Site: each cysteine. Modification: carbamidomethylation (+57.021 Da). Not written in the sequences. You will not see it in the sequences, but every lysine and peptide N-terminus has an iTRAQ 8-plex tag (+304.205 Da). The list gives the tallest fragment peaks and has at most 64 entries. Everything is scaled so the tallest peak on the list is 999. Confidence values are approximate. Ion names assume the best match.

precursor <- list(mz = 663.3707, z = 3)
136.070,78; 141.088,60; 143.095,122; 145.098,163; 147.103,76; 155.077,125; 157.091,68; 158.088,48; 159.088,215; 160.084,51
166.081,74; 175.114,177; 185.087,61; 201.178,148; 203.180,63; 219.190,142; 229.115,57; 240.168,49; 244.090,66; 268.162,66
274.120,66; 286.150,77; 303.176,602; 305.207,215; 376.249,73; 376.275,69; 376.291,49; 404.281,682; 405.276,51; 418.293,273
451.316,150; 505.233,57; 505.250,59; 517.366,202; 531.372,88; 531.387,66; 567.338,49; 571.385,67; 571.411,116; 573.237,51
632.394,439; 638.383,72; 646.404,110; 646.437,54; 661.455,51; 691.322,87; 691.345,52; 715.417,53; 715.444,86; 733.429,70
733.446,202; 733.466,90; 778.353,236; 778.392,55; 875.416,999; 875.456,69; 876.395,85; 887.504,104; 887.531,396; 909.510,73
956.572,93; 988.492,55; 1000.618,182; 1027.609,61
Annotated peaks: y2+ +QR at 303.176, y4+ +SD at 505.233, y5+ +W at 691.322, y6+ +S at 778.353, y7+ +P at 875.416, y8+ +L at 988.492, b1+ +V at 404.281, b2+ +I at 517.366, b3+ +D at 632.394, b4+ +T at 733.446, b6+ +PG at 887.504, b7+ +L at 1000.618, y2-NH3+ at 286.150, b4-H2O+ at 715.417, a1+ at 376.291, int(SW) at 274.120, int(PSWSD) at 573.237
Suggested sequence: VIDTPGLLPSWSDQR (very strong)
Calculated mass: 1987.0681 Da
Error: +11.1 ppm
Explained intensity: 47%
Species: Arachis hypogaea

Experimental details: The sample is from Arachis hypogaea. Experimental condition: run type: fraction series; material: shell; extract: high-pH reversed-phase peptide fraction; itraq channels: mixed treatment conditions. The proteins underwent trypsin digestion. The instrument used was TripleTOF 5600.